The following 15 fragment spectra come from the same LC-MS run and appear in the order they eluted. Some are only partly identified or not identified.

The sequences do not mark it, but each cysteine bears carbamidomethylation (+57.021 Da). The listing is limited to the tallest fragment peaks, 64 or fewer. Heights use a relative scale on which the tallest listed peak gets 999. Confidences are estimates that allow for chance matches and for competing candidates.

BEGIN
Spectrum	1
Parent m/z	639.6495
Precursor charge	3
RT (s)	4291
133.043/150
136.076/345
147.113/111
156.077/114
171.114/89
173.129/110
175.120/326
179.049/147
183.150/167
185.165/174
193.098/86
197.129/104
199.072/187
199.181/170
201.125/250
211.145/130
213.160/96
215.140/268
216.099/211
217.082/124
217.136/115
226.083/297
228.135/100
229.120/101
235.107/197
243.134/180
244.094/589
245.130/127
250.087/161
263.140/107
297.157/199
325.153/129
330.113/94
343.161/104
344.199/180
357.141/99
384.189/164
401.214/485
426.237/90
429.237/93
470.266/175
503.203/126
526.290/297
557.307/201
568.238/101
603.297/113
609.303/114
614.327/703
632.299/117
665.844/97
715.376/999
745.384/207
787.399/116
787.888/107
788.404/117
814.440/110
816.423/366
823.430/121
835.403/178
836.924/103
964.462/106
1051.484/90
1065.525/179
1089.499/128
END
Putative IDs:
  ENVNELKDCVTGGVPER picked at isotope +1 (firm, 99%)
Calculated monoisotopic mass: 1914.9105 Da
Bonds covered: 11 of 16
Matched peaks: 133.04 Imm-C(cam) | 173.13 int VT-28 | 175.12 y1 | 197.13 int VP | 201.13 int VT | 215.14 int EL-28 | 216.10 a2 | 226.08 b2-18 | 243.13 int EL | 244.09 b2 | 325.15 b3-18 | 343.16 b3 | 384.19 y3-17 | 401.21 y3 | 557.31 y5 | 568.24 b5-18 | 609.30 y11^2 | 614.33 y6 | 665.84 y12^2 | 715.38 y7 | 787.40 y14^2 | 814.44 y8 | 836.92 y15^2 | 1089.50 y10

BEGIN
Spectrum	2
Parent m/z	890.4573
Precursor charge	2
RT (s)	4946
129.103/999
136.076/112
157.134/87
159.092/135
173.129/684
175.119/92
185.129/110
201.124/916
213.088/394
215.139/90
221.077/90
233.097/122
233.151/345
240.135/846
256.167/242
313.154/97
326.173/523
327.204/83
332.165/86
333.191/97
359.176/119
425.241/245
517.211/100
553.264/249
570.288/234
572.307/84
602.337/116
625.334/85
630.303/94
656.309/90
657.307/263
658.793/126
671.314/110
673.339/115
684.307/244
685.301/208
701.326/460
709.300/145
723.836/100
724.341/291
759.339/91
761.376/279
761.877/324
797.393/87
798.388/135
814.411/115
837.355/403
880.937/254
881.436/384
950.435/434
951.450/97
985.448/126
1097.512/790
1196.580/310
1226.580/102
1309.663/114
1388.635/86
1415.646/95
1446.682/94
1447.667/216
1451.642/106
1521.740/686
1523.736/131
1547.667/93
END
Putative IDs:
  EKPDLVFLQECSSAR picked at isotope +1 (good, 90%)
Calculated monoisotopic mass: 1777.8669 Da
Bonds covered: 9 of 14
Matched peaks: 175.12 y1 | 240.14 b2-18 | 326.17 int PDL | 327.20 a3 | 333.19 y3 | 425.24 int PDLV | 572.31 int PDLVF | 709.30 y6 | 761.38 y13^2 | 761.88 y13^2 iso1 | 837.36 y7 | 880.94 precursor-18^2 | 881.44 precursor-17^2 | 950.44 y8 | 1097.51 y9 | 1196.58 y10 | 1309.66 y11 | 1446.68 b12 | 1521.74 y13

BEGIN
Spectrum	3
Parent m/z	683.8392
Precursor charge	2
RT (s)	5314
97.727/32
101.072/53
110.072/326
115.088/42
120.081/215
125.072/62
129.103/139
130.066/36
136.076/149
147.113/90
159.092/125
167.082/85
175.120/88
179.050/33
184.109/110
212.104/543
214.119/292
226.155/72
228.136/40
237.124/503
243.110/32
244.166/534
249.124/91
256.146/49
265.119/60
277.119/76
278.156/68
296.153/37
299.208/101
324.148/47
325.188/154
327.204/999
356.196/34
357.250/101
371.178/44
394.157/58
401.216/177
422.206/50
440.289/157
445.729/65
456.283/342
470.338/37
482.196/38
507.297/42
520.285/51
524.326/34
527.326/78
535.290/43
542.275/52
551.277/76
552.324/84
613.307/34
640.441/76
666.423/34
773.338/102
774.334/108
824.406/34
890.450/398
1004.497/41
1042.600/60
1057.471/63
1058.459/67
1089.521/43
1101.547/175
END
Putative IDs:
  TYPNPCILEMK picked at isotope +1 (firm, 99%)
Calculated monoisotopic mass: 1364.6468 Da
Bonds covered: 6 of 10
Matched peaks: 129.10 y1-18 | 136.08 Imm-Y | 147.11 y1 | 237.12 a2 | 265.12 b2 | 278.16 y2 | 371.18 int PCI | 445.73 y7^2 | 520.29 y4 | 542.28 y9-18^2 | 551.28 y9^2 | 613.31 int PCILE | 890.45 y7 | 1004.50 y8 | 1101.55 y9

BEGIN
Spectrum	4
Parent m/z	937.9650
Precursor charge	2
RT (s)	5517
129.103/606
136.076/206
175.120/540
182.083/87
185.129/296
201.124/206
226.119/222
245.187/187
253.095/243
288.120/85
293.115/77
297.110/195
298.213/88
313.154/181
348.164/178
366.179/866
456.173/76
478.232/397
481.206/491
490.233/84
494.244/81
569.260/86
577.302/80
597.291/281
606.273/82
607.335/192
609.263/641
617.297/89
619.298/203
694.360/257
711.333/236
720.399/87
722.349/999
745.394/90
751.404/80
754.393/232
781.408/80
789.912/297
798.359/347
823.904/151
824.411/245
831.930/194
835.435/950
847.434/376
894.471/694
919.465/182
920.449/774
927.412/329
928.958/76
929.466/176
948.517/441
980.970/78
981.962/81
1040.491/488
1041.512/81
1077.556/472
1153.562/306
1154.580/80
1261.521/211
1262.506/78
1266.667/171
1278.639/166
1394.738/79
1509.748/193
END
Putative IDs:
  DLHDQLLLESNKTADY (firm, 99%)
Calculated monoisotopic mass: 1873.9058 Da
Bonds covered: 13 of 15
Termini: one end was not made by the enzyme
Matched peaks: 136.08 Imm-Y | 182.08 y1 | 201.12 a2 | 253.10 int HD | 288.12 int TAD | 297.11 y2 | 348.16 b3-18 | 366.18 b3 | 481.21 b4 | 597.29 y5 | 609.26 b5 | 711.33 y6 | 722.35 b6 | 745.39 b13-18^2 | 754.39 b13^2 | 781.41 b14-17^2 | 789.91 b14^2 | 798.36 y7 | 823.90 y14^2 | 824.41 y14^2 iso1 | 835.44 b7 | 847.43 b15^2 | 927.41 y8 | 928.96 precursor-18^2 | 948.52 b8 | 1040.49 y9 | 1077.56 b9 | 1266.67 y11 | 1278.64 b11 | 1394.74 y12 | 1509.75 y13

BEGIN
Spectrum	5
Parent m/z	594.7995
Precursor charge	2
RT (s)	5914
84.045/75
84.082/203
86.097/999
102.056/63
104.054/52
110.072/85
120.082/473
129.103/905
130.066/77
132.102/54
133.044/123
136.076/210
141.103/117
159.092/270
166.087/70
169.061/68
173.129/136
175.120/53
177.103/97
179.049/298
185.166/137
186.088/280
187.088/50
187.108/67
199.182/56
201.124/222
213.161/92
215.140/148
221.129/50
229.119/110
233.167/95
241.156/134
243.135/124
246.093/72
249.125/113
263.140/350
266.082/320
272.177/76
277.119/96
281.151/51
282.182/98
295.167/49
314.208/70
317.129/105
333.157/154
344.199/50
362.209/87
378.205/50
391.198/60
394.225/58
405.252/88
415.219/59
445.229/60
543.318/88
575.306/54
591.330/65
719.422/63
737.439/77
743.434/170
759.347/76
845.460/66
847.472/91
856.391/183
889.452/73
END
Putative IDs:
  GFKPPPLWSC (fair, 75%)
Matched peaks: 84.08 Imm-K-17 | 86.10 Imm-L/I | 120.08 Imm-F | 133.04 Imm-C(cam) | 159.09 Imm-W | 177.10 a2 | 179.05 y1 | 187.09 b2-18 | 266.08 y2 | 405.25 int PPPL | 591.33 int PPPLW | 719.42 b7-18 | 737.44 b7 | 759.35 y6

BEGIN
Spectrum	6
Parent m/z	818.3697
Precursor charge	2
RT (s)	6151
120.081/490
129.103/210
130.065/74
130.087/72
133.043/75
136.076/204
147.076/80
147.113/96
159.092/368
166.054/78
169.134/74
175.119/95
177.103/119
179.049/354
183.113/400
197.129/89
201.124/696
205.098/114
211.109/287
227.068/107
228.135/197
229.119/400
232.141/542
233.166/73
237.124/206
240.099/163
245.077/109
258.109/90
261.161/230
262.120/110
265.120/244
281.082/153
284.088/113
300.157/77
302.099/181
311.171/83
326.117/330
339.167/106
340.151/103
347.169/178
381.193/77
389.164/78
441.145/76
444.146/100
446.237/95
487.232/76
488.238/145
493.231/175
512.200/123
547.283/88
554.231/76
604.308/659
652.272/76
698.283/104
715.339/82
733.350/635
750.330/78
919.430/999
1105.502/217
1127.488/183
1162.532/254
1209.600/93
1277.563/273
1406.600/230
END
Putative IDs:
  EVEDGWWEGTVDGR picked at isotope +1 (firm, 99%)
Calculated monoisotopic mass: 1633.7009 Da
Bonds covered: 12 of 13
Matched peaks: 159.09 Imm-W | 175.12 y1 | 201.12 a2 | 211.11 b2-18 | 227.07 int ED-18 | 229.12 b2 | 232.14 y2 | 245.08 int ED | 284.09 int EDG-18 | 302.10 int EDG | 340.15 b3-18 | 347.17 y3 | 446.24 y4 | 512.20 b5-18 | 547.28 y5 | 604.31 y6 | 698.28 b6-18 | 715.34 y7-18 | 733.35 y7 | 919.43 y8 | 1105.50 y9 | 1162.53 y10 | 1277.56 y11 | 1406.60 y12

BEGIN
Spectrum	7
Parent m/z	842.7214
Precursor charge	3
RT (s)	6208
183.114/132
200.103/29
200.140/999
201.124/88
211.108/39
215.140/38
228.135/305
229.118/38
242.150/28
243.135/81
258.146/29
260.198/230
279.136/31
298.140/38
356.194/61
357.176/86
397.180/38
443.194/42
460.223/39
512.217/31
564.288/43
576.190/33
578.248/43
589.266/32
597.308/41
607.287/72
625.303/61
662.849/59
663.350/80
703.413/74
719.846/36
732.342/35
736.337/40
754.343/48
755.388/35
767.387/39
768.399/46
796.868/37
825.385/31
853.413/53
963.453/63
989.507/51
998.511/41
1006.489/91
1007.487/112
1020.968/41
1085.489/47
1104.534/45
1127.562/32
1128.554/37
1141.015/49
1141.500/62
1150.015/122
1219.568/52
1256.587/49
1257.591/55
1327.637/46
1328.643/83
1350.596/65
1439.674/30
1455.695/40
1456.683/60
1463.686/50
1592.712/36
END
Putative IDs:
  NIEEDGYLELMDDNGDTRADIK (firm, 99%)
Calculated monoisotopic mass: 2525.1228 Da
Bonds covered: 13 of 21
Termini: one end was not made by the enzyme
Matched peaks: 200.14 a2 | 201.12 int DI-28 | 211.11 b2-17 | 215.14 int IE-28 | 228.14 b2 | 229.12 int DI | 243.14 int IE | 260.20 y2 | 357.18 b3 | 703.41 y6 | 732.34 y13^2 | 796.87 y14^2 | 853.41 y15^2 | 963.45 y17^2 | 989.51 y9 | 1020.97 y18^2 | 1085.49 y19^2 | 1104.53 y10 | 1141.02 y20-18^2 | 1141.50 y20-17^2 | 1150.02 y20^2 | 1219.57 y11 | 1350.60 y12 | 1463.69 y13

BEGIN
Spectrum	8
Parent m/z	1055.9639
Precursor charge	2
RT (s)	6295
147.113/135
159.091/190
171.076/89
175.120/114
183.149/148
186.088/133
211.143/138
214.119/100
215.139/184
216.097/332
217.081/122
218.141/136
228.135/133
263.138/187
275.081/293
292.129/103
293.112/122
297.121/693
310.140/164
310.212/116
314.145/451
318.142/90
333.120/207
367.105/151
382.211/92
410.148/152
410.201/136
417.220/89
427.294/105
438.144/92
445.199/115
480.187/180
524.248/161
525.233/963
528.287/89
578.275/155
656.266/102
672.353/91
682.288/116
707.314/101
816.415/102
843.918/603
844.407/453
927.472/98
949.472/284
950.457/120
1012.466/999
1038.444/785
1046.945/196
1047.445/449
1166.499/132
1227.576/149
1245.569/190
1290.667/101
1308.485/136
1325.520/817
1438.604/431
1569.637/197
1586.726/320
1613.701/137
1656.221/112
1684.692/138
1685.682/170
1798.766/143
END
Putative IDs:
  QGQLDMICDTNGAENWMK (firm, 99%)
Calculated monoisotopic mass: 2109.8918 Da
Bonds covered: 9 of 17
Termini: one end was not made by the enzyme
Matched peaks: 147.11 y1 | 159.09 Imm-W | 186.09 b2 | 297.12 b3-17 | 314.15 b3 | 410.20 b4-17 | 524.25 b5-18 | 525.23 b5-17 | 578.28 y4 | 656.27 b6-17 | 707.31 y5 | 1046.95 precursor-18^2 | 1047.45 precursor-17^2 | 1308.49 y11-17 | 1325.52 y11 | 1438.60 y12 | 1569.64 y13 | 1684.69 y14 | 1685.68 y14 iso1

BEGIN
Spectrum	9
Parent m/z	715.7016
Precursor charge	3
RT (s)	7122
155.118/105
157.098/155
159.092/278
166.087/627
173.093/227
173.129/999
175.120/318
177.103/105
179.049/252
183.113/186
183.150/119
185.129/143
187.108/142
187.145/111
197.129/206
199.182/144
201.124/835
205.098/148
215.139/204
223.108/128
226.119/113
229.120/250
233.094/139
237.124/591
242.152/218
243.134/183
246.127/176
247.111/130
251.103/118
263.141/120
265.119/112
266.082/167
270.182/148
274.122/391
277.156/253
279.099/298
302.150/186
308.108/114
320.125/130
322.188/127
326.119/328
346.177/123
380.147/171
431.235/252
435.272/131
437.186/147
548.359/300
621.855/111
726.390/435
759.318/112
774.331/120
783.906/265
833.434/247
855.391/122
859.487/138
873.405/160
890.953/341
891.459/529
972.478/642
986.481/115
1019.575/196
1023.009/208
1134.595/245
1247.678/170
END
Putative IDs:
  VTYDVDGFLDKNNDLLFR picked at isotope +1 (firm, 99%)
Calculated monoisotopic mass: 2143.0586 Da
Bonds covered: 14 of 17
Matched peaks: 173.13 a2 | 175.12 y1 | 177.10 int GF-28 | 183.11 b2-18 | 201.12 b2 | 205.10 int GF | 229.12 int LD | 237.12 int TY-28 | 247.11 int TY-18 | 251.10 int YD-28 | 265.12 int TY | 279.10 int YD | 320.13 int DGF | 322.19 y2 | 346.18 b3-18 | 380.15 int TYD | 435.27 y3 | 548.36 y4 | 726.39 y12^2 | 783.91 y13^2 | 833.43 y14^2 | 890.95 y15^2 | 891.46 y7 | 972.48 y16^2 | 1019.58 y8 | 1023.01 y17^2 | 1134.60 y9 | 1247.68 y10

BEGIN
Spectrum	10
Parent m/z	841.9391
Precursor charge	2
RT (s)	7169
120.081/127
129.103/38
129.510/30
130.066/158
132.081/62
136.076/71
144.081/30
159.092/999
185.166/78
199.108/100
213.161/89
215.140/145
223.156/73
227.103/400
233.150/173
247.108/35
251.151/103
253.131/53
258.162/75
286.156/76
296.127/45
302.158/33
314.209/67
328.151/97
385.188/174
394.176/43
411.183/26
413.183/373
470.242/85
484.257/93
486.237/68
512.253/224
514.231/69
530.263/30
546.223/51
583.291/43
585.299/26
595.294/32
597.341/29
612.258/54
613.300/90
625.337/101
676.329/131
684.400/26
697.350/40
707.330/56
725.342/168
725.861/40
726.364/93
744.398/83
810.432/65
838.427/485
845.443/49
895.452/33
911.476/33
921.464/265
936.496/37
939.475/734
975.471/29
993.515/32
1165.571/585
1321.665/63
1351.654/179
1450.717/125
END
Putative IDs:
  HICGGSLITPEWVLT (firm, 99%)
Calculated monoisotopic mass: 1681.8498 Da
Bonds covered: 9 of 14
Termini: one end was not made by the enzyme
Matched peaks: 159.09 Imm-W | 185.17 int VL-28 | 199.11 int TP | 213.16 int VL | 215.14 y2-18 | 223.16 a2 | 227.10 int PE | 233.15 y2 | 251.15 b2 | 258.16 int WV-28 | 286.16 int WV | 314.21 y3-18 | 328.15 int TPE | 411.18 b3 | 413.18 int PEW | 470.24 b9^2 | 512.25 int PEWV | 514.23 int TPEW | 583.29 b11^2 | 612.26 b6 | 625.34 int PEWVL | 676.33 b12^2 | 697.35 a7 | 707.33 b7-18 | 725.34 b7 | 725.86 b13^2 | 744.40 y6 | 810.43 a8 | 838.43 b8 | 845.44 y7 | 911.48 a9 | 921.46 b9-18 | 939.48 b9 | 1165.57 b11 | 1351.65 b12 | 1450.72 b13

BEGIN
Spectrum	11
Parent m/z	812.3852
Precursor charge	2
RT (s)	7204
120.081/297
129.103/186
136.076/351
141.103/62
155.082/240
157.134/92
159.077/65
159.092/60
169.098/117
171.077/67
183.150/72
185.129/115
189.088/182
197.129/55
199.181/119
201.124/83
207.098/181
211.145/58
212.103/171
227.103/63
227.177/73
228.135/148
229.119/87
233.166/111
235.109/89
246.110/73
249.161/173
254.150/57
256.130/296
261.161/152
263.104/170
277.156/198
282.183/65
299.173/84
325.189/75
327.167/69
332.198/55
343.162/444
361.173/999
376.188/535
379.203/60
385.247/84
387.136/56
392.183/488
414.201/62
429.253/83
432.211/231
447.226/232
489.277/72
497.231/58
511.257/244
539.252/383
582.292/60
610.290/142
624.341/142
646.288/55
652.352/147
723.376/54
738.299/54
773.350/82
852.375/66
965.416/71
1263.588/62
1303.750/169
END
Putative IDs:
  AINPECGFFGVAPGTS (good, 85%)
Calculated monoisotopic mass: 1622.7399 Da
Bonds covered: 5 of 15
Termini: one end was not made by the enzyme
Matched peaks: 120.08 Imm-F | 157.13 a2 | 185.13 b2 | 189.09 y2-18 | 207.10 y2 | 228.14 int GVA | 246.11 y3-18 | 256.13 int PGT | 299.17 b3 | 325.19 int INP | 327.17 int APGT | 343.16 y4-18 | 361.17 y4 | 379.20 b4-17 | 387.14 int PEC | 414.20 y5-18 | 432.21 y5 | 738.30 int PECGFF | 1263.59 b12

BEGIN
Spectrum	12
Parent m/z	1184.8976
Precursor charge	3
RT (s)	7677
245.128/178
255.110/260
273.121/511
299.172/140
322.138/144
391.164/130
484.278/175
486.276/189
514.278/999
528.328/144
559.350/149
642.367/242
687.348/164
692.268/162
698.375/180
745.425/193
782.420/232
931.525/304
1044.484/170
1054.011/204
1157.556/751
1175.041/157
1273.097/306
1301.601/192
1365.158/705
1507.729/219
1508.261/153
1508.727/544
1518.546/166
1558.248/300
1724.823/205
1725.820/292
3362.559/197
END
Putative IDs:
  GQSYTGDIAIDDILFTDGYCVGLCSSVKPNQR picked at isotope +3 (tentative, 55%)
Matched peaks: 245.13 a3 | 255.11 b3-18 | 273.12 b3 | 322.14 int YTG | 514.28 y4 | 642.37 y5 | 1044.48 y18^2 | 1157.56 y20^2 | 1558.25 b29-18^2 | 1724.82 y15 | 1725.82 y15 iso1

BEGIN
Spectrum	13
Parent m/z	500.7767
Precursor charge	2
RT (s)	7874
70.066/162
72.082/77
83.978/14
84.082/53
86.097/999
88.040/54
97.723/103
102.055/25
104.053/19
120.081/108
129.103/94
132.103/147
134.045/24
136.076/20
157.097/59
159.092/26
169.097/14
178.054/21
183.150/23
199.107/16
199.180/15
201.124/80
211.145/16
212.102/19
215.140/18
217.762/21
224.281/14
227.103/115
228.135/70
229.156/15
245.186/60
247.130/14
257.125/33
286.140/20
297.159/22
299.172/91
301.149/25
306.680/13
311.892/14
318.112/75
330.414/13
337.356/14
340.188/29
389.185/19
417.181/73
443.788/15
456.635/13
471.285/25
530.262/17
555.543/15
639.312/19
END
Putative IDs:
  MGEVIPELL (good, 95%)
Calculated monoisotopic mass: 999.5311 Da
Bonds covered: 5 of 8
Termini: one end was not made by the enzyme
Matched peaks: 70.07 Imm-P | 72.08 Imm-V | 86.10 Imm-L/I | 102.06 Imm-E | 104.05 Imm-M | 132.10 y1 | 183.15 int IP-28 | 199.11 int PE-28 | 211.15 int IP | 227.10 int PE | 245.19 y2 | 286.14 int GEV | 318.11 b3 | 340.19 int IPE | 389.19 a4 | 417.18 b4 | 471.29 y4 | 530.26 b5

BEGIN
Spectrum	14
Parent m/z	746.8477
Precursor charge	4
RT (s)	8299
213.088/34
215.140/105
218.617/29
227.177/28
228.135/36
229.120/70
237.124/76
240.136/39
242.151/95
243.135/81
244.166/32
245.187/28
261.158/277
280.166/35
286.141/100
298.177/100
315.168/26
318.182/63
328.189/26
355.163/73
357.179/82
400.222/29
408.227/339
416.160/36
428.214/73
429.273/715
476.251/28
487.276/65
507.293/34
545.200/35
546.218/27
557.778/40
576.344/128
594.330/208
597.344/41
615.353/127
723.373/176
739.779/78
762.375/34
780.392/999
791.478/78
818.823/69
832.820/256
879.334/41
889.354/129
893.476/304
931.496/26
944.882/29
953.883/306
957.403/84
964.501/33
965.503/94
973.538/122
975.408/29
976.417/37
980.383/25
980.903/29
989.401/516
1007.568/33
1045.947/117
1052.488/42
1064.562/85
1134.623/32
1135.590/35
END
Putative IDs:
  YDHEQEEEM[Oxidation]RDWIEALLGESVFGGK picked at isotope +1 (firm, 99%)
Calculated monoisotopic mass: 2982.3342 Da
Bonds covered: 14 of 24
Matched peaks: 215.14 int IE-28 | 227.18 int LL | 243.14 int IE | 261.16 y3 | 408.23 y4 | 416.16 b3 | 507.29 y5 | 545.20 b4 | 594.33 y6 | 723.37 y7 | 739.78 b11^2 | 762.38 y8-18 | 780.39 y8 | 832.82 b12^2 | 889.35 b13^2 | 893.48 y9 | 944.88 b14-18^2 | 953.88 b14^2 | 980.90 b15-17^2 | 989.40 b15^2 | 1045.95 b16^2

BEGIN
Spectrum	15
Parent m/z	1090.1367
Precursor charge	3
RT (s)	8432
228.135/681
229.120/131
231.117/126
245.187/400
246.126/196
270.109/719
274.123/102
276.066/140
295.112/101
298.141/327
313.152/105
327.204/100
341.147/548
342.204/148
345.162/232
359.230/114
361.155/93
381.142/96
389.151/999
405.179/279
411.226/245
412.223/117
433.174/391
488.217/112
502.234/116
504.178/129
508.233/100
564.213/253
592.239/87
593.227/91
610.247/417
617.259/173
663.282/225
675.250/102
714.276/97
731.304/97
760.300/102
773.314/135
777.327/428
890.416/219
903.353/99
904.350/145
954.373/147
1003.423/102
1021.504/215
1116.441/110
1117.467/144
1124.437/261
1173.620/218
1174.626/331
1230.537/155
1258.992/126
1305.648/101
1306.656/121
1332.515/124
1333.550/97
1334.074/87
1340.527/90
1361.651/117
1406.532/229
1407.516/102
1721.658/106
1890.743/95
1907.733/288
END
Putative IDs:
  IDCIDNGDGSCDVHYWPNEPGDYMVNIL (good, 90%)
Calculated monoisotopic mass: 3267.3584 Da
Bonds covered: 13 of 27
Termini: one end was not made by the enzyme
Matched peaks: 229.12 b2 | 245.19 y2 | 270.11 int PGD | 327.20 int VNI | 341.15 int PNE | 342.20 y3-17 | 345.16 int MVN | 359.23 y3 | 361.16 a3 | 389.15 b3 | 433.17 int PGDY | 502.23 b4 | 504.18 int DCID | 564.21 int PGDYM | 610.25 int PNEPGD | 617.26 b5 | 663.28 int PGDYMV | 714.28 b6-17 | 731.30 b6 | 903.35 b8 | 954.37 b16^2 | 1021.50 y9 | 1124.44 b19^2 | 1258.99 b22^2 | 1340.53 b23^2 | 1361.65 y12 | 1721.66 b15 | 1907.73 b16

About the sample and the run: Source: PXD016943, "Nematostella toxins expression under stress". Taxon: Nematostella vectensis. The study asks how abiotic stress affects venom (toxin) production in the sea anemone Nematostella vectensis from populations along a latitudinal cline. For proteomics, female polyps from a Massachusetts and a North Carolina population were exposed to a combined stress (heat, salinity, UV) or kept at control conditions, and their proteomes were compared by label-free quantification, with control and stress samples run in pairs and technical triplicates. The protease here was trypsin. The measurements used Q Exactive as the mass spectrometer and HCD for fragmentation.